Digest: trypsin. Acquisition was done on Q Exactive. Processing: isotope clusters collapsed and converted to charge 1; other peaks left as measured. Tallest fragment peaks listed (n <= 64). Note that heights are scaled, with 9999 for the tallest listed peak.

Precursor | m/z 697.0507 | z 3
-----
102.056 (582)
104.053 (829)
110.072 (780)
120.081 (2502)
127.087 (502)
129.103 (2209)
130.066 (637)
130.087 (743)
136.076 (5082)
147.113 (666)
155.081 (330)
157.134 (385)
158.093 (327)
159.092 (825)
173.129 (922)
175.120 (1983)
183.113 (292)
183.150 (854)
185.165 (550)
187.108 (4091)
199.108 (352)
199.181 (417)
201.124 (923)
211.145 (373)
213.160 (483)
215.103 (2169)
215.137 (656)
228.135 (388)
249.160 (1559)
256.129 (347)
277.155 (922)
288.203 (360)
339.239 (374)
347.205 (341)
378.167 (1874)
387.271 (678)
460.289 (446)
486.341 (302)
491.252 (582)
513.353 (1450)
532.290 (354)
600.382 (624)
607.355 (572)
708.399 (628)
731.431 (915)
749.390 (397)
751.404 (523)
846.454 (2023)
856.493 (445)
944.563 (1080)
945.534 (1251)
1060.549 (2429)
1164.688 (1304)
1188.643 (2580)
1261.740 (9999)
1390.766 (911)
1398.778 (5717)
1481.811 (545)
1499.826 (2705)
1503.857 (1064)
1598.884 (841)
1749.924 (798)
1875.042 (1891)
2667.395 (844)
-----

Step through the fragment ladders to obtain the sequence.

The precursor at m/z 697.0507, charge 3+, has a neutral mass of 2088.130 Da.

y series, C-terminal residue first, counted from water plus a proton (19.018):
y1 175.120: +156.102 = R
y2 288.203: +113.083 = L/I
y3 387.271: +99.068 = V
y4 486.341: +99.070 = V
y5 600.382: +114.041 = N
y6 731.431: +131.049 = M
y7 846.454: +115.023 = D
y9 1060.549: +214.095 = a gap that may be D + V (this step gives no order)
y10 1188.643: +128.094 = K
y12 1398.778: +210.135 = a gap that may be L/I + P (this step gives no order)
y13 1499.826: +101.048 = T
y14 1598.884: +99.058 = V
y16 1875.042: +276.158 = a gap that may be L/I + Y (this step gives no order)
From the final y ion to the full peptide (MH+): 214.10 = a gap that may be D + V (this step gives no order)

Here is the b series, read from the N-terminus and starting from a proton (1.007):
b2 215.103: +214.096 = a gap that may be D + V (this step gives no order)
b3 378.167: +163.064 = Y
b4 491.252: +113.085 = L/I

Sequence with mass gaps: [gap 214.096]YLVT[gap 210.135]K[gap 214.095]DMNVVLR. L stands for leucine or isoleucine, which have the same mass.

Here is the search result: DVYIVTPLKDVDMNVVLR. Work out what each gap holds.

214.096 = DV (calculated 214.095)
210.135 = PL (calculated 210.137)
214.095 = DV (calculated 214.095)
Calculated mass 2088.129 Da; observed 2088.130 Da.

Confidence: 99%
Assignments:
mz,ion
104.05,M immonium
136.08,Y immonium
158.09,y1-NH3
173.13,int(VT-CO)
175.12,y1
183.11,int(VT-H2O)
183.15,int(PL-CO)
185.17,int(IV-CO)
187.11,a2
199.11,int(TP)
201.12,int(VT)
211.15,int(PL)
213.16,int(IV)
215.10,b2
249.16,int(YI-CO)
277.16,int(YI)
288.20,y2
339.24,int(PLK)
378.17,b3
387.27,y3
486.34,y4
491.25,b4
600.38,y5
731.43,y6
846.45,y7
856.49,y15++
1060.55,y9
1188.64,y10
1398.78,y12
1481.81,y13-H2O
1499.83,y13
1598.88,y14
1875.04,y16